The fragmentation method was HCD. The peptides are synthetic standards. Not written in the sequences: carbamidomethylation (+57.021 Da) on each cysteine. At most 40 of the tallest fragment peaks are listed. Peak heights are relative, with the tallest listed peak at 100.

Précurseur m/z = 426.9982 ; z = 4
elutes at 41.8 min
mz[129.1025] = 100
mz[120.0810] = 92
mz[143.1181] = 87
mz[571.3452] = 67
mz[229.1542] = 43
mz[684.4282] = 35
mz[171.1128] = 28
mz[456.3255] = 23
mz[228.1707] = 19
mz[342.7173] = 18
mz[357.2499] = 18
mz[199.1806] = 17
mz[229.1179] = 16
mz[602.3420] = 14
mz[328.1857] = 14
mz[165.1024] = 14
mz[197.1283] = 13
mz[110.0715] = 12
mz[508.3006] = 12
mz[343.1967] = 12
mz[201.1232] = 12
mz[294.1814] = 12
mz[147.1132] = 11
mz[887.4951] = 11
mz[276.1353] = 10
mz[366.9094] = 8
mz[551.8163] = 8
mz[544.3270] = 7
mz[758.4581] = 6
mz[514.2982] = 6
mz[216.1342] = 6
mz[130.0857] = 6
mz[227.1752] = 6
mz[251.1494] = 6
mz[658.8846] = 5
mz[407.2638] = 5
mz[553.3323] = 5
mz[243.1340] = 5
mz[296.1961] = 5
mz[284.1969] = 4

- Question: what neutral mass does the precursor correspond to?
  Computed: 1703.964 Da. Method: (m/z − 1.00728) × 4.

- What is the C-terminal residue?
  K, lysine.

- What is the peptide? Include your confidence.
  FQLLTSKETLHLFK
Certainty: 99%
Also possible: -

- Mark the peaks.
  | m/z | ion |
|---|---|
| 110.0715 | immonium H |
| 120.0810 | immonium F |
| 129.1025 | y1-H2O |
| 130.0857 | y1-NH3 |
| 147.1132 | y1 |
| 276.1353 | b2 |
| 294.1814 | y2 |
| 407.2638 | y3 |
| 508.3006 | y8++ |
| 544.3270 | y4 |
| 551.8163 | y9++ |
| 602.3420 | y10++ |
| 658.8846 | y11++ |
| 758.4581 | y6 |
| 887.4951 | y7 |

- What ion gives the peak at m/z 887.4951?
  The peak at m/z 887.4951 is y7: the last 7 residues (ETLHLFK), charge 1+.